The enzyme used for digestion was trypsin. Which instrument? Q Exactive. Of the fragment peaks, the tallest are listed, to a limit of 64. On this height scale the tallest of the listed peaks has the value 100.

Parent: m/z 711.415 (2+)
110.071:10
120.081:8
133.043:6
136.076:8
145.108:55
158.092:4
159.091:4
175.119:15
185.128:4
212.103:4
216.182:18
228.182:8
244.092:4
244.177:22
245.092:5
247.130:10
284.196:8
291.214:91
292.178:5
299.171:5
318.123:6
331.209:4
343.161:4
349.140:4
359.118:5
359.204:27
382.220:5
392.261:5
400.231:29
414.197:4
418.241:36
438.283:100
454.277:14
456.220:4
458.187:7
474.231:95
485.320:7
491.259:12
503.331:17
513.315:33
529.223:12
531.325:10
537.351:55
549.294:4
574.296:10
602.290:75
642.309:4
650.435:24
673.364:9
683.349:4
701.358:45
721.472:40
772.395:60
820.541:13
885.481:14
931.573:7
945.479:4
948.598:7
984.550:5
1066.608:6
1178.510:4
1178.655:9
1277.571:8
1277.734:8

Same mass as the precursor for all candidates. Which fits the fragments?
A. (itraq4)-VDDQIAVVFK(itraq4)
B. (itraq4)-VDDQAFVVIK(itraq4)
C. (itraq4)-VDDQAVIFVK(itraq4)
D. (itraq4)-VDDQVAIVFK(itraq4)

(itraq4)-VDDQVAIVFK(itraq4), choice D. b and y ion matches: 12 for A, 8 for B, 12 for C and 16 for D.

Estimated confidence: 99%
What each peak is: [(120.08, "imm F"), (145.11, "cleaved tag"), (185.13, "AI internal"), (216.18, "a1"), (244.09, "DQ internal"), (244.18, "b1"), (284.20, "VAI internal"), (291.21, "y1"), (299.17, "QVA internal"), (331.21, "a2"), (343.16, "DQV internal"), (359.12, "DDQ internal"), (359.20, "b2"), (414.20, "DQVA internal"), (438.28, "y2"), (456.22, "b3-H2O"), (458.19, "DDQV internal"), (474.23, "b3"), (537.35, "y3"), (574.30, "a4"), (602.29, "b4"), (650.44, "y4"), (673.36, "a5"), (683.35, "b5-H2O"), (701.36, "b5"), (721.47, "y5"), (772.40, "b6"), (820.54, "y6"), (885.48, "b7"), (931.57, "y7-NH3"), (948.60, "y7"), (984.55, "b8"), (1178.66, "y9")]